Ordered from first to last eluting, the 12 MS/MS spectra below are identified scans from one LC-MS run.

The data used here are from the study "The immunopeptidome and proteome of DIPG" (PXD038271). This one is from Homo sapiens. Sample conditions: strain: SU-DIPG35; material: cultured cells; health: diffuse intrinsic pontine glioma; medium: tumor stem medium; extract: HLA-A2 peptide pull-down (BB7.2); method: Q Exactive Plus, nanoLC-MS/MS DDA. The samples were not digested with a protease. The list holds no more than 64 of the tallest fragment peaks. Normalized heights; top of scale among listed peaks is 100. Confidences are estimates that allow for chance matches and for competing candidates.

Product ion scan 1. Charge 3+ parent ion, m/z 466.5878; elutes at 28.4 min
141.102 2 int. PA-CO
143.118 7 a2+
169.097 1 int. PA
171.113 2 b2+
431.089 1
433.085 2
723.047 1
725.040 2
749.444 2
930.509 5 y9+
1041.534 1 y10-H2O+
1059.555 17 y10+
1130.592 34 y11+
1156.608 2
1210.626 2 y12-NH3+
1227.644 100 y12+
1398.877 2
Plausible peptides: {"AVPAEGVRTAERAA": "90%"}

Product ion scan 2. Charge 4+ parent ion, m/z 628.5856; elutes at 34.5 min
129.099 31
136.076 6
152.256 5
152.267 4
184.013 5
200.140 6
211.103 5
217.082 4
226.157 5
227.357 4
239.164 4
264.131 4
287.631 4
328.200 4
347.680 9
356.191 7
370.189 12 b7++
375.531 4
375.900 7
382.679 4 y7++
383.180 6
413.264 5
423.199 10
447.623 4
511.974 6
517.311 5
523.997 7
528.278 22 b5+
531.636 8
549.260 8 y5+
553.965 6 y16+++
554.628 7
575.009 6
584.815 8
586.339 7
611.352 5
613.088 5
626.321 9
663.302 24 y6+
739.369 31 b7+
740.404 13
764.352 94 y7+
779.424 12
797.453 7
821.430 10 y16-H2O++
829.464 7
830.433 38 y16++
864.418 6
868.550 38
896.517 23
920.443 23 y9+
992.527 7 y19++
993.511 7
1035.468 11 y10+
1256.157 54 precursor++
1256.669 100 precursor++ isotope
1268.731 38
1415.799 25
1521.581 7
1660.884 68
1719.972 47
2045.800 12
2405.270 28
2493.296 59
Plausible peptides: {"[Acetyl]-AAKSQPNIPKAKSLDGVTNDRTAS": "90%"}

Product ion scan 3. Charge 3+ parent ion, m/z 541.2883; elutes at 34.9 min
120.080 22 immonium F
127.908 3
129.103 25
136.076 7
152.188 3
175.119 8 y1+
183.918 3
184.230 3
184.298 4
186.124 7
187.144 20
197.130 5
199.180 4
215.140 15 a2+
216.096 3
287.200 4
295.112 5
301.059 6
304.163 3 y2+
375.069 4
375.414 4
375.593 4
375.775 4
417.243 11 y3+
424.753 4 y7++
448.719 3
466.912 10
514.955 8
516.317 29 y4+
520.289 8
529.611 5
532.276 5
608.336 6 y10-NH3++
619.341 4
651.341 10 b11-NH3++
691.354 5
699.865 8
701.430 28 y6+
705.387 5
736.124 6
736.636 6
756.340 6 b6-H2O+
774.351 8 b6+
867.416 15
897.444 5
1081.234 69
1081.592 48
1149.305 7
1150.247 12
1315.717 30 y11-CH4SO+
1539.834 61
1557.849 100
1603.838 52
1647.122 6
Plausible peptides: {"EIM[Oxidation]RNNFGKVLER": "99%"}

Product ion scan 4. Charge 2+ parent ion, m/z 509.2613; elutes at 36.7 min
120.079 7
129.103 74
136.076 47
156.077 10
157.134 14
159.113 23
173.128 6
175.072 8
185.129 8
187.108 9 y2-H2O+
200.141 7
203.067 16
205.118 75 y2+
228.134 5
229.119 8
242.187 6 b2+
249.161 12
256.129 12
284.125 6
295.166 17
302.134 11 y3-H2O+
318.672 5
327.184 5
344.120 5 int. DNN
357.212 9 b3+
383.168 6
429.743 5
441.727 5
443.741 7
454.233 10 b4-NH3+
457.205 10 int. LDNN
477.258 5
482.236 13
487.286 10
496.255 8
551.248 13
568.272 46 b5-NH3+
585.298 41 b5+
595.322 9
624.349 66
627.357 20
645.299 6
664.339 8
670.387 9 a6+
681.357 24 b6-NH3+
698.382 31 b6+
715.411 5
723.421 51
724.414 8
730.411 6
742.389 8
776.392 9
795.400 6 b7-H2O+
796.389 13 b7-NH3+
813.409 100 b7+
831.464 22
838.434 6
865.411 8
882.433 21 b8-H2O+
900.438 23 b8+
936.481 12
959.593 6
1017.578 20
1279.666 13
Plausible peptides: {"KLDNNLDSV": "99%"}

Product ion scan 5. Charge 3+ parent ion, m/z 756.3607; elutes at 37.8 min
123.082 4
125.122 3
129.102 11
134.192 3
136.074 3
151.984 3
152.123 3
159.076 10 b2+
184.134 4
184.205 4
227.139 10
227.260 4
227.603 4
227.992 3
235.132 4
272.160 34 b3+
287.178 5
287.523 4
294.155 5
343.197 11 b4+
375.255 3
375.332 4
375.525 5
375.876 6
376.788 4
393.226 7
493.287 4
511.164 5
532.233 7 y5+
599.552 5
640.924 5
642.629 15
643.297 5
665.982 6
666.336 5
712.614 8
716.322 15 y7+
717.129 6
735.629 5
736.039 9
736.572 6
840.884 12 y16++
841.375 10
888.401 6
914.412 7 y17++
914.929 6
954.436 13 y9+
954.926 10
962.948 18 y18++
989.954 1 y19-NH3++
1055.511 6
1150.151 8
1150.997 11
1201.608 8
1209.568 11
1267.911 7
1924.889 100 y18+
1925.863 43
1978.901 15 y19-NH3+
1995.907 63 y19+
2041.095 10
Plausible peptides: {"SAIAPFSSDSPRPTHPSPQSSN": "90%"}

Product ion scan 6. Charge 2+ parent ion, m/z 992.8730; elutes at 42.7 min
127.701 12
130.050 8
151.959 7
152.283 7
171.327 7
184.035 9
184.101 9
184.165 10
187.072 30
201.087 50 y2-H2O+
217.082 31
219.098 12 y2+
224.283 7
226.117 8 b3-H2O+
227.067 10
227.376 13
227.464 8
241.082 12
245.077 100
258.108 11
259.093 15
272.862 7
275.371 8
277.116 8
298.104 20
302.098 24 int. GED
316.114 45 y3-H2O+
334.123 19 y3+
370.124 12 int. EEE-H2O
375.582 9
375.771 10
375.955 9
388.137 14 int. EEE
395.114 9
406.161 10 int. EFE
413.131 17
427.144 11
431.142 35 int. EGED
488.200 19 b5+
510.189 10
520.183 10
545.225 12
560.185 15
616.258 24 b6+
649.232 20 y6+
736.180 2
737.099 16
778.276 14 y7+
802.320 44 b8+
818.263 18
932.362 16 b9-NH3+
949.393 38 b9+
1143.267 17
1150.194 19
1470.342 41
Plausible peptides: {"ATADEQGEFEEEEGEDEA": "99%"}

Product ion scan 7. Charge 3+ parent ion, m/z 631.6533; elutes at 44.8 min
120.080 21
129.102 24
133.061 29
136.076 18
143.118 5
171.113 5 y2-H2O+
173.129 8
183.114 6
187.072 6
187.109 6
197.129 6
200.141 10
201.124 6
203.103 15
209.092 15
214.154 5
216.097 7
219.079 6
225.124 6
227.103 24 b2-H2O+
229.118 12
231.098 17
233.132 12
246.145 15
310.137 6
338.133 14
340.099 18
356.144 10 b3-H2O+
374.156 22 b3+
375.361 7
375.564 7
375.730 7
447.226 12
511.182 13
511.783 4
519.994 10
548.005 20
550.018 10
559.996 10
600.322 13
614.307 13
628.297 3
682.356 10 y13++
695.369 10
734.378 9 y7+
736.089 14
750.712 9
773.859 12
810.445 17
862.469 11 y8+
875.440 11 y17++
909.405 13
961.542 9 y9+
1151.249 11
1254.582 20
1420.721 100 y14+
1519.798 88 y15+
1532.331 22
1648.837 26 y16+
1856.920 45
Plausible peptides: {"[Acetyl]-TTEVGSVSEVKKDSSQLG": "90%"}

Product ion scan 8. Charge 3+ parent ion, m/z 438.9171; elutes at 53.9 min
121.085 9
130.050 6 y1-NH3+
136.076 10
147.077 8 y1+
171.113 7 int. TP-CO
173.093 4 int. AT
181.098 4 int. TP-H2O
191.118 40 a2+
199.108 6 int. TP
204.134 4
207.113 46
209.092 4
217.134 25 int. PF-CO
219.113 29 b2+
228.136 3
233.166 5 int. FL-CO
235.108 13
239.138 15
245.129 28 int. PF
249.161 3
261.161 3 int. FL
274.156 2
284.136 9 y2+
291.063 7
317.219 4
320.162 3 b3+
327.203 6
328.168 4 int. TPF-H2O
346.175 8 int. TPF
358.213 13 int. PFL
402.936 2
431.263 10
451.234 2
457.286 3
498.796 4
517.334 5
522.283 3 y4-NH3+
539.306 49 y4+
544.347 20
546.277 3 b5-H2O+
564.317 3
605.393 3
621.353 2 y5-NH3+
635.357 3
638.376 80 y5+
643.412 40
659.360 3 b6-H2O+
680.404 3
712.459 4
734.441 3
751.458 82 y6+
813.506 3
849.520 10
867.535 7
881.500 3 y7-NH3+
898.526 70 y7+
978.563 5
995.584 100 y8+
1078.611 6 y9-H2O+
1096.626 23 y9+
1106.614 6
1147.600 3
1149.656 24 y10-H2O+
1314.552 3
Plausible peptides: {"FATPFLVVRHQ": "99%"}
Probably mixed in: EHALLAYTLGVK, 3+, precursor 438.92. Ions: b4+ 451.234, y5+ 517.334, b5+ 564.317, y6+ 680.404

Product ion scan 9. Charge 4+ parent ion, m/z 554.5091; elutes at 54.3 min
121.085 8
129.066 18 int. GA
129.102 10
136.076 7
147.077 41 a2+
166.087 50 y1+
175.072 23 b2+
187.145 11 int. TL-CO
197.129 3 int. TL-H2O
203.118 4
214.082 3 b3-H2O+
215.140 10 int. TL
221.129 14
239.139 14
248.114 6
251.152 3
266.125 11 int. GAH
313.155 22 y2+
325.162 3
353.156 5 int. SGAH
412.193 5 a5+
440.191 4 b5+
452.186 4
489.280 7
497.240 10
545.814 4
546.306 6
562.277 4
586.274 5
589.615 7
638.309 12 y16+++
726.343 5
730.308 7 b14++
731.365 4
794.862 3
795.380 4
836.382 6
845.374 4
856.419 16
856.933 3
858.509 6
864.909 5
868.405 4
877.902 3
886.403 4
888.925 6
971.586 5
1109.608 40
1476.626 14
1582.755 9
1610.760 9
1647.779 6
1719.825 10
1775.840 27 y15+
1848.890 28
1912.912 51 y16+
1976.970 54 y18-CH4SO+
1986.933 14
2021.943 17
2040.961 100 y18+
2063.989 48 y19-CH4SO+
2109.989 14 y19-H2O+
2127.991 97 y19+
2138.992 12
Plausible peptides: {"SSGAHGEEGSARM[Oxidation]WKTLTFF": "90%"}

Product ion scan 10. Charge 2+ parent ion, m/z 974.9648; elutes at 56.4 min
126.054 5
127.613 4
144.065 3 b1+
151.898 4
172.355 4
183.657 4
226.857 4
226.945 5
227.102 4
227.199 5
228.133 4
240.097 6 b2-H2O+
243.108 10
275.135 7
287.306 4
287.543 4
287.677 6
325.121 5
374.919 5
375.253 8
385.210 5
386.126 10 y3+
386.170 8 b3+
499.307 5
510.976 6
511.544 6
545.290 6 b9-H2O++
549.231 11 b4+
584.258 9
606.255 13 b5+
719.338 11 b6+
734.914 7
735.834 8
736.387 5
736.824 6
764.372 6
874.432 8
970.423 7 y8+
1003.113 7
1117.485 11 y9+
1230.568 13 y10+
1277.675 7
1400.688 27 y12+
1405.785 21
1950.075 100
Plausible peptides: {"[Acetyl]-TNQYGILFKQEQAHDD": "99%"}

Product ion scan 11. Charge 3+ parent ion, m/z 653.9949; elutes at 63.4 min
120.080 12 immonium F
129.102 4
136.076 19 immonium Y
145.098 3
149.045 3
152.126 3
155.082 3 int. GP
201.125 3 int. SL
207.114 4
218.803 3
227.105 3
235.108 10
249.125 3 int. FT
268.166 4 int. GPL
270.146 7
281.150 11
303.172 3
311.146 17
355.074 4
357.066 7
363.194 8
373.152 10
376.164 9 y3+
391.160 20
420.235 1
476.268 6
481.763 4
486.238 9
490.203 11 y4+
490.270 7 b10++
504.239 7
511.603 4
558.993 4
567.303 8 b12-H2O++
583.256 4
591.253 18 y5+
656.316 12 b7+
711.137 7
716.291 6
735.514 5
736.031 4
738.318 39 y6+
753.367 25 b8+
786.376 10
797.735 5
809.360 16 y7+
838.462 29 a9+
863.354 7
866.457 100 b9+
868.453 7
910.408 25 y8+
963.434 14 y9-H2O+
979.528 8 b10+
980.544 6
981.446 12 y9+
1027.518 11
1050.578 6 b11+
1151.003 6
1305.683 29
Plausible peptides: {"FGHSLGGPLIATAFTNGYH": "99%"}

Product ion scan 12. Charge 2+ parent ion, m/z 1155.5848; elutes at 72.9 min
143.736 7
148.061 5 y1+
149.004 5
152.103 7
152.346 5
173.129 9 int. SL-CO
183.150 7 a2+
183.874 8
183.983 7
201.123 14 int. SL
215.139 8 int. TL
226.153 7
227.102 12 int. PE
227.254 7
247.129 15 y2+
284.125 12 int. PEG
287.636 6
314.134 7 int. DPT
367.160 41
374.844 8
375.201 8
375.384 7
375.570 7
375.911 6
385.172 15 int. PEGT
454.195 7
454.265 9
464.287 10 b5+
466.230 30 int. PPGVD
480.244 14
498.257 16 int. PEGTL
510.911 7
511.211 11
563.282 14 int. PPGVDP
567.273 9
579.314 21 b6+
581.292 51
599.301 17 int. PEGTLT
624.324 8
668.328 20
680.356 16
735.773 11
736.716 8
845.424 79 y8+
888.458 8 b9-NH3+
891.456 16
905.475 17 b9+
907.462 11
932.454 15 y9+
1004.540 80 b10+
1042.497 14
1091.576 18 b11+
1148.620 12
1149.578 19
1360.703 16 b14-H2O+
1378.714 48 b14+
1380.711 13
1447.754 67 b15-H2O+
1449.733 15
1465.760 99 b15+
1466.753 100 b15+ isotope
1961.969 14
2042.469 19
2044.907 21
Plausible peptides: {"LPPGVDPTQVSSSLSPEGTLTVE": "90%"}